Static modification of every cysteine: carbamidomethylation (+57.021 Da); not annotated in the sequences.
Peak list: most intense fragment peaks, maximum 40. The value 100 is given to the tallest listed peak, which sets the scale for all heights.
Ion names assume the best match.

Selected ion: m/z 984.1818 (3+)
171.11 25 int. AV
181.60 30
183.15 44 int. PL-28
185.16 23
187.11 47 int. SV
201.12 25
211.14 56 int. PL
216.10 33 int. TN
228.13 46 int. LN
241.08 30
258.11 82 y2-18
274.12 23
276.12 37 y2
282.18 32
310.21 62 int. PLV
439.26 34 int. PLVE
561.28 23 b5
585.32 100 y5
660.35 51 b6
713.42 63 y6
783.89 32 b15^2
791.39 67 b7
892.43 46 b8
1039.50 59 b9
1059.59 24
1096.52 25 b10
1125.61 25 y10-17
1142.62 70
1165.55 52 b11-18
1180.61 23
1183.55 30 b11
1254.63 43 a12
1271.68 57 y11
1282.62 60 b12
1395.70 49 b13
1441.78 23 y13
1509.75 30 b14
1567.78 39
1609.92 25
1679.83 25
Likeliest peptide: FRDAAVMTFGSVLNGLETNTLKPLVEQ
Chance of being right: 99%
Mods: none
Monoisotopic mass: 2949.5270 Da
Precursor error: -1.2 ppm
Cleavages seen: 15 of 26
Species: Drosophila melanogaster
Precursor neutral mass: 2949.524 Da
Residues the ladder does not order: F1-A5, E17-L21, P23-V25, E26-Q27

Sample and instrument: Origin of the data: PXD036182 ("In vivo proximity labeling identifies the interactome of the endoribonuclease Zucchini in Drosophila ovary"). The sample analysed here came from Drosophila melanogaster. Proteins were subjected to digestion with trypsin. Instrument: Orbitrap Eclipse; fragmentation: HCD.